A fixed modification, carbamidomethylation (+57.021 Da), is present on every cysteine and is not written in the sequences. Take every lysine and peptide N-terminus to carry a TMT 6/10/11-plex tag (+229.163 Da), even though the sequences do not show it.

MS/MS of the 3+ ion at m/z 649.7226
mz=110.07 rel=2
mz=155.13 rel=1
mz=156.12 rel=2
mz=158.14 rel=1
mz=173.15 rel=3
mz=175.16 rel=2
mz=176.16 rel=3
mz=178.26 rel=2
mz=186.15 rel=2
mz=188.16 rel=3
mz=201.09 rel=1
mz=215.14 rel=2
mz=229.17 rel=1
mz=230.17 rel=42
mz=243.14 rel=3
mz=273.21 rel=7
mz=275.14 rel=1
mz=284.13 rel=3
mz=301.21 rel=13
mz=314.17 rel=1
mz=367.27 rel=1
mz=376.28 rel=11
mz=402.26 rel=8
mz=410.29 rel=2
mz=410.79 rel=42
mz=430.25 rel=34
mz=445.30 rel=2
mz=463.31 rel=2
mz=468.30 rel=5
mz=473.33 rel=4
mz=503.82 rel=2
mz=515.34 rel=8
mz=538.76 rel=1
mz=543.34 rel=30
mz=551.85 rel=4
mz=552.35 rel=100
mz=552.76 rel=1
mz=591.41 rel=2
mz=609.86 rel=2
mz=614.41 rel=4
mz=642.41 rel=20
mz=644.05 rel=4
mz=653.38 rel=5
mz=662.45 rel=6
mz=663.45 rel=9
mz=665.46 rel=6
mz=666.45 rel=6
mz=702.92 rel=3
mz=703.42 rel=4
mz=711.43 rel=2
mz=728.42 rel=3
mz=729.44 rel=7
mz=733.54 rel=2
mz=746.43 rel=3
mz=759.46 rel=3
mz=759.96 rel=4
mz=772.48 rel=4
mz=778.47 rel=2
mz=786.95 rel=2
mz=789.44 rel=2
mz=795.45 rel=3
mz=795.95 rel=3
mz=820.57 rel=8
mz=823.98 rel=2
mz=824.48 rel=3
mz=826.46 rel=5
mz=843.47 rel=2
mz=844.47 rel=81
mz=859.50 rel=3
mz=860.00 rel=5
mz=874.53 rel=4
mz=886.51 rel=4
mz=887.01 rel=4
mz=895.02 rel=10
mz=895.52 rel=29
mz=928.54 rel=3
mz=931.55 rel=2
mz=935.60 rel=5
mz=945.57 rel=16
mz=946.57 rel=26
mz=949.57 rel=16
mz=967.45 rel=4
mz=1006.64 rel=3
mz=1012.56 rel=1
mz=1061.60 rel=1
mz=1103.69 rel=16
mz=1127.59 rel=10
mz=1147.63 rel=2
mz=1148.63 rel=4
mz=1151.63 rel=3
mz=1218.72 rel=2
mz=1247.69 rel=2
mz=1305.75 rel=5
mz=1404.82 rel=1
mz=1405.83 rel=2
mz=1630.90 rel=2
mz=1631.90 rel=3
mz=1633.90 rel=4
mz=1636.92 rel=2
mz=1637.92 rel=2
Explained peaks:
  376.28 y1
  733.54 y2
  367.27 y2²⁺
  820.57 y3
  410.79 y3²⁺
  935.60 y4
  468.30 y4²⁺
  1006.64 y5
  503.82 y5²⁺
  1103.69 y6
  552.35 y6²⁺
  1218.72 y7
  609.86 y7²⁺
  1305.75 y8
  653.38 y8²⁺
  1404.82 y9
  702.92 y9²⁺
  759.46 y10²⁺
  823.98 y11²⁺
  301.21 b1
  430.25 b2
  543.34 b3
  642.41 b4
  729.44 b5
  844.47 b6
  1012.56 b8
  1127.59 b9
  711.43 b5-H2O
  826.46 b6-H2O
  273.21 a1
  402.26 a2
  515.34 a3
  614.41 a4
  644.05 parent-NH3³⁺
  215.14 int(EL-CO)
  243.14 int(EL)
  284.13 int(DPA)
  445.30 int(SK)
  728.42 int(PADSK)
  230.17 cleaved tag
  703.42 y9²⁺ iso1
  759.96 y10²⁺ iso1
  824.48 y11²⁺ iso1
  1405.83 y9 iso1
Rank 1: AELVSDPADSKK (confidence 0.99)
PTMs: only the fixed ones
Elemental formula: C77[13C]12H150N17[15N]3O27
Theoretical neutral mass: 1946.1293 Da
Precursor mass error: +8.6 ppm
Share of listed intensity explained: 68%
Cleavages seen: 11 of 11
Protein: Putative cell wall binding repeat 2-containing protein (Dhaf_4483, B8FWI6)
Residues: 573-584
Protein's organism: Desulfitobacterium hafniense
Precursor neutral mass: 1946.146 Da

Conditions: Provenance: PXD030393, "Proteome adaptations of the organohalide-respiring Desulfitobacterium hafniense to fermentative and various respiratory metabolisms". The sample was obtained from Desulfitobacterium hafniense DCB-2. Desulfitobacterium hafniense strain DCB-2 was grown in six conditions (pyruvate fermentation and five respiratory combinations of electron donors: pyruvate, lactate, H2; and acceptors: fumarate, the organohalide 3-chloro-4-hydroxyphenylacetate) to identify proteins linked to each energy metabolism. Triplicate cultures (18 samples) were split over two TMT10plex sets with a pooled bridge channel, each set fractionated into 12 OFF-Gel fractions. The sample: strain: DCB-2; material: cells; extract: OFF-Gel peptide fraction; fraction: 02. The protease here was trypsin. Recorded with HCD fragmentation (instrument: Orbitrap Fusion Lumos).